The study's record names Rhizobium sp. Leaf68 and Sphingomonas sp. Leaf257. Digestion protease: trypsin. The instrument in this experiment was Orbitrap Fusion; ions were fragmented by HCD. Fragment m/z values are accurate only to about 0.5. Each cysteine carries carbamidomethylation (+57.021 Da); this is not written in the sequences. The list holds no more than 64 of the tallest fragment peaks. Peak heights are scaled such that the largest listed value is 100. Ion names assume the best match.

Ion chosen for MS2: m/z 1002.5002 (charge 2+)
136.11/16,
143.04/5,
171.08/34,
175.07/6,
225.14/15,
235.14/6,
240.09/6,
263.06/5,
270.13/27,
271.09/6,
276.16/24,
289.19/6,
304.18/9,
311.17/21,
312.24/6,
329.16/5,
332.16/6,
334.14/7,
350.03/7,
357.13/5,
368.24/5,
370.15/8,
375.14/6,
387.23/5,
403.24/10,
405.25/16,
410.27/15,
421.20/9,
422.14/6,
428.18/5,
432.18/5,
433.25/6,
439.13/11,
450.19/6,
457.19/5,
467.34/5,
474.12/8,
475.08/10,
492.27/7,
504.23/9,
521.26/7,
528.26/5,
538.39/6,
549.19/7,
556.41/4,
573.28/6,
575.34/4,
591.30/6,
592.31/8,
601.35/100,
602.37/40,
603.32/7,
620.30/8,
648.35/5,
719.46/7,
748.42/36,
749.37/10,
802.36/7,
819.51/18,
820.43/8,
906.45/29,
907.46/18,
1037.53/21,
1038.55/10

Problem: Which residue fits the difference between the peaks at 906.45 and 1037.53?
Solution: The residue matching the gap of 131.08 is methionine (M), residue mass 131.04.

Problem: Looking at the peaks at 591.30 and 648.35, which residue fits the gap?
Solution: Taking the difference yields 57.05, in agreement with glycine (G), residue mass 57.02.

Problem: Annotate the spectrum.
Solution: 175.07 is y1, 276.16 is y2, 405.25 is y3, 504.23 is y4, 601.35 is y5, 748.42 is y6, 819.51 is y7, 906.45 is y8, 1037.53 is y9, 171.08 is b2, 270.13 is b3, 433.25 is b4, 591.30 is b6, 648.35 is b7, 719.46 is b8, 820.43 is b9, 387.23 is y3-H2O, 573.28 is b6-H2O, 143.04 is a2, 492.27 is a5, 620.30 is a7, 136.11 is Y immonium, 602.37 is y5 isotope, 749.37 is y6 isotope, 907.46 is y8 isotope, 1038.55 is y9 isotope

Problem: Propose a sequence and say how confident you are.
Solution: {"VAVYSAGATFMSAFPVETR": 0.99}